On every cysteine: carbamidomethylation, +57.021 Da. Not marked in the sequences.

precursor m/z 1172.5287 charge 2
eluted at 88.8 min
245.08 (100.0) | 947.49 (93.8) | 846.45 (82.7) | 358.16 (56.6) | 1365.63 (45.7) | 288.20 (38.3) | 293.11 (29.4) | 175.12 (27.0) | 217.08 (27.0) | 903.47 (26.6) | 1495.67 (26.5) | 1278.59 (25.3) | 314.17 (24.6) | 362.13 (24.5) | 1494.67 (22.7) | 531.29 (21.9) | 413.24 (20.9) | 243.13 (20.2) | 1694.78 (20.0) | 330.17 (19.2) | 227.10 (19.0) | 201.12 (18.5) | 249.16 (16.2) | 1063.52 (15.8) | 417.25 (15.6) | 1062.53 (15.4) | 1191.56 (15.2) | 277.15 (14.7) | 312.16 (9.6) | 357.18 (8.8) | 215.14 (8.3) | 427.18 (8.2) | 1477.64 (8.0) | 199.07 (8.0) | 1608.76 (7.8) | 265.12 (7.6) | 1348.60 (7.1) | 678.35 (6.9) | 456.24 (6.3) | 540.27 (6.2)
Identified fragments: {"y_1": 175.12, "y_2": 288.20, "y_3": 417.25, "y_4": 531.29, "y_5": 678.35, "y_7": 846.45, "y_8": 947.49, "y_9": 1062.53, "y_10": 1191.56, "y_11": 1278.59, "y_12": 1365.63, "y_13": 1494.67, "y_15": 1694.78, "b_2": 245.08, "b_3": 358.16, "y_12-NH3": 1348.60, "y_13-NH3": 1477.64, "a_2": 217.08, "a_3": 330.17, "SL internal": 201.12, "EI-CO internal": 215.14, "EI internal": 243.13, "IY-CO internal": 249.16, "YE-CO internal": 265.12, "IY internal": 277.15, "YE internal": 293.11, "NEI internal": 357.18, "y_13 iso1": 1495.67}
Ranking:
1. DEIYESLESSEDTPAFNEIR - 99%
Calculated monoisotopic mass: 2343.0390 Da
Cleavages seen: 15 of 19
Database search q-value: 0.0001
From protein: Carbon catabolite-derepressing protein kinase (SNF1, P06782)
Location: 361-380
Taxon: Saccharomyces cerevisiae
Measured neutral mass: 2343.043 Da

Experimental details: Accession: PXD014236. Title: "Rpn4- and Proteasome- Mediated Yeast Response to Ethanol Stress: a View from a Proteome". Sample organism: Saccharomyces cerevisiae. Experimental condition: medium: YPD. Peptides were generated by digestion with trypsin. Which instrument? Q Exactive HF.